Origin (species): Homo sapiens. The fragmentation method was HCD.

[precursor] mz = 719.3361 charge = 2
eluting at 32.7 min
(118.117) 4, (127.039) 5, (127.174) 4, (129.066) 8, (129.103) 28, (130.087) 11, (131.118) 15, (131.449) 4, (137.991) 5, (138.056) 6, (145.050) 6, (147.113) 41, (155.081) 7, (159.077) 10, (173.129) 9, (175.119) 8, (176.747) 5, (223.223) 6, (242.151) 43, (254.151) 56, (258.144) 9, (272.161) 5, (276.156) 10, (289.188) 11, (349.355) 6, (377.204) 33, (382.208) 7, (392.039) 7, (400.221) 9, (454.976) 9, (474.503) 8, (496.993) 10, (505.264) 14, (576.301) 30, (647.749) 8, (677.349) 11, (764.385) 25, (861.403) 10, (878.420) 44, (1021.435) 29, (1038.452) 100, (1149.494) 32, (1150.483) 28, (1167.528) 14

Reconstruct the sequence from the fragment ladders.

Precursor neutral mass is 1436.658 Da (m/z 719.3361, charge state 2+).

y series, read from the C-terminus, beginning at water plus a proton (19.018):
y1 147.113: +128.095 = K
y2 276.156: +129.043 = E
y3 377.204: +101.048 = T
y4 505.264: +128.060 = Q
y5 576.301: +71.037 = A
y6 677.349: +101.048 = T
y7 764.385: +87.036 = S
y8 878.420: +114.035 = N
y9 1038.452: +160.032 = C(+57.02)
Going from the last y ion to the whole peptide (MH+): 399.21 = an open gap

b ladder (N-terminus first), start = proton (1.007):
b2 159.077: +158.070 = a mass that would fit A + S, or G + T
b3 272.161: +113.084 = L/I
b4 400.221: +128.060 = Q

Putting the steps together: (158.070 Da)LQC(+57.02)NSTAQTEK. This is not a full sequence. L = Leu or Ile.

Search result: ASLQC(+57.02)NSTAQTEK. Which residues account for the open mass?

- AS: calculated 158.069, observed 158.070
Whole peptide: calculated 1436.657 Da, measured 1436.658.

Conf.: 99%
Explained peaks: y9+ = 1038.452; b3-H2O+ = 254.151; y8+ = 878.420; LQ internal = 242.151; y1+ = 147.113; y3+ = 377.204; y10-NH3+ = 1149.494; y5+ = 576.301; y9-NH3+ = 1021.435; y1-H2O+ = 129.103; y7+ = 764.385; y4+ = 505.264; y1-NH3+ = 130.087; y6+ = 677.349; y2+ = 276.156; b2+ = 159.077; y8-NH3+ = 861.403; b4+ = 400.221; y2-H2O+ = 258.144; b4-H2O+ = 382.208; b3+ = 272.161